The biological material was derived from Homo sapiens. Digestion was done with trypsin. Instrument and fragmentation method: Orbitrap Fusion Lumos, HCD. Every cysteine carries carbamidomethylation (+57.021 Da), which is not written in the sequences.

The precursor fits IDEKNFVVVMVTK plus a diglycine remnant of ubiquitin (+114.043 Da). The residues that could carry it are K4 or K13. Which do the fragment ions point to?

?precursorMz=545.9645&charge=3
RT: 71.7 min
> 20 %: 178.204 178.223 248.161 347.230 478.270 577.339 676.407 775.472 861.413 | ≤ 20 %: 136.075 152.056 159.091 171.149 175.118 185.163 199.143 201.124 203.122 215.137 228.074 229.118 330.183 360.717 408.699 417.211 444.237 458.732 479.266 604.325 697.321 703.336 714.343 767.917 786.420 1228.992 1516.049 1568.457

The modification lies on K4, hence IDEK[GG]NFVVVMVTK. K4 accounts for y5 at 577.339, y6 at 676.407 and b6 at 861.413, which K13 cannot do.

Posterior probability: 99%
Assigned peaks: 171.15 int VV-CO; 199.14 int VV; 201.12 a2; 229.12 b2; 248.16 y2; 330.18 int VVM; 347.23 y3; 478.27 y4; 577.34 y5; 676.41 y6; 697.32 b5-NH3; 714.34 b5; 775.47 y7; 861.41 b6